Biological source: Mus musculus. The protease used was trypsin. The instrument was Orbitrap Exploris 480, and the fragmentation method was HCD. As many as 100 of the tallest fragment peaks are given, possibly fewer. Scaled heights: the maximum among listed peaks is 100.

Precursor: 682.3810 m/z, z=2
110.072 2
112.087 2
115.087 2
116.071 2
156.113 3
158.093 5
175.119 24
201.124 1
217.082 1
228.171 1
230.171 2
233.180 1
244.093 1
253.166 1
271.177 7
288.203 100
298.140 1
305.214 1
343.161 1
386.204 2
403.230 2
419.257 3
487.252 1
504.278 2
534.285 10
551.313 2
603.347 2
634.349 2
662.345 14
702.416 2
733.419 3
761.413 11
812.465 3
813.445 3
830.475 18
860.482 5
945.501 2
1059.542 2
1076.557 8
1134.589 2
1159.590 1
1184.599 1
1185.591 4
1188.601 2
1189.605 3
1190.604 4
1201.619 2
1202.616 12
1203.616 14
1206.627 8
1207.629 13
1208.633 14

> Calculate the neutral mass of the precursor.
By the relation M = (m/z − 1.00728) × 2, M is 1362.747 Da.

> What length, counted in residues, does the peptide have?
The peptide is 9 residues long.

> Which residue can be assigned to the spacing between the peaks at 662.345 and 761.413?
The match is valine (V): gap 99.068, residue mass 99.068.

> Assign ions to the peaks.
immonium R-NH3 (112.087), y1-NH3+ (158.093), y1+ (175.119), internal VT (201.124), internal TD (217.082), internal DQ (244.093), y2-NH3+ (271.177), y2+ (288.203), cleaved tag (305.214), internal DQV (343.161), y3-NH3+ (386.204), y3+ (403.230), b1+ (419.257), y4-NH3+ (487.252), y4+ (504.278), b2+ (534.285), y5+ (603.347), a3+ (634.349), b3+ (662.345), y6+ (702.416), a4+ (733.419), b4+ (761.413), y7-H2O+ (812.465), y7-NH3+ (813.445), y7+ (830.475), b5+ (860.482), y8+ (945.501), b7+ (1076.557)

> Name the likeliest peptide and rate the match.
{"[TMTpro]-NDQVVTDLR": "99%"}

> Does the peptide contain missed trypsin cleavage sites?
Zero.

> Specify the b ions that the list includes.
b1, b2, b3, b4, b5 and b7.